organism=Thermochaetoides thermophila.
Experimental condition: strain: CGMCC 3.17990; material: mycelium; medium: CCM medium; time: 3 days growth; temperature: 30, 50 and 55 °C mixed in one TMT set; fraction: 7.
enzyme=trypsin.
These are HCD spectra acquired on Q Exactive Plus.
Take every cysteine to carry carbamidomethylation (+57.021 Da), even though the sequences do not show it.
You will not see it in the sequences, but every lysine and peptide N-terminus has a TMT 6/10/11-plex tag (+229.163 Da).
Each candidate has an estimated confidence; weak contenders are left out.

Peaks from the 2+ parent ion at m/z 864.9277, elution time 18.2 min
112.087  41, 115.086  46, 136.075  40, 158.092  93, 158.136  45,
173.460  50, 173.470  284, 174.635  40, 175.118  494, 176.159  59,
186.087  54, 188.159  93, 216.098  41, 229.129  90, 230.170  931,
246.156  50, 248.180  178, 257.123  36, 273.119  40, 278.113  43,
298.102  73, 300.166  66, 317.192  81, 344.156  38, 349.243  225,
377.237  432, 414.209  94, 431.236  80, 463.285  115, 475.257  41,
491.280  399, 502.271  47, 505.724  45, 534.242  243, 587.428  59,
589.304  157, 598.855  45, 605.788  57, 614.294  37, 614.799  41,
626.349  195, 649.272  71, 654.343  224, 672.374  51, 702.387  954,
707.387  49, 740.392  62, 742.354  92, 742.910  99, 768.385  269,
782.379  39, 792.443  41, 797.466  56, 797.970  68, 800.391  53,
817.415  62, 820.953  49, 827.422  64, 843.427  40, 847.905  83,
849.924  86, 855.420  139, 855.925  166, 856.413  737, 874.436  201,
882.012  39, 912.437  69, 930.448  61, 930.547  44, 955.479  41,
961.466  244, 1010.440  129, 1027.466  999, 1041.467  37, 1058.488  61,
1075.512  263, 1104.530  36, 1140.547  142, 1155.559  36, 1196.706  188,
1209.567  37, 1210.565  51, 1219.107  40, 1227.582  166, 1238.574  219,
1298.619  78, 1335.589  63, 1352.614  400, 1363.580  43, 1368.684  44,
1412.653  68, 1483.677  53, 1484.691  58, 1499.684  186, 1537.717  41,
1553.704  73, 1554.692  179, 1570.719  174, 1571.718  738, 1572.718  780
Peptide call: FNYNSGDISANAAR
Conf.: high
Runners-up: -
PTMs: only the fixed ones
Precursor error: -1.2 ppm
Share of listed intensity explained: 66%
Bonds covered: 13 of 13
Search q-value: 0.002
Peptide ends: one end was not made by the enzyme
Matched peaks: 112.087 = imm. R-NH3 | 136.075 = imm. Y | 158.092 = y1-NH3 | 175.118 = y1 | 186.087 = internal-AN | 229.129 = y2-NH3 | 230.170 = whole tag | 246.156 = y2 | 257.123 = internal-ANA | 273.119 = internal-SAN | 278.113 = internal-NY | 300.166 = y3-NH3 | 317.192 = y3 | 344.156 = internal-SANA | 349.243 = a1 | 377.237 = b1 | 414.209 = y4-NH3 | 431.236 = y4 | 463.285 = a2 | 491.280 = b2 | 502.271 = y5 | 589.304 = y6 | 626.349 = a3 | 654.343 = b3 | 702.387 = y7 | 740.392 = a4 | 768.385 = b4 | 800.391 = y8-NH3 | 817.415 = y8 | 827.422 = a5 | 855.420 = b5 | 855.925 = p-H2O(2+) | 856.413 = p-NH3(2+) | 874.436 = y9 | 912.437 = b6 | 961.466 = y10 | 1010.440 = b7-NH3 | 1027.466 = b7 | 1058.488 = y11-NH3 | 1075.512 = y11 | 1140.547 = b8 | 1209.567 = b9-H2O | 1210.565 = b9-NH3 | 1227.582 = b9 | 1238.574 = y12 | 1298.619 = b10 | 1335.589 = y13-NH3 | 1352.614 = y13 | 1412.653 = b11 | 1537.717 = b13-NH3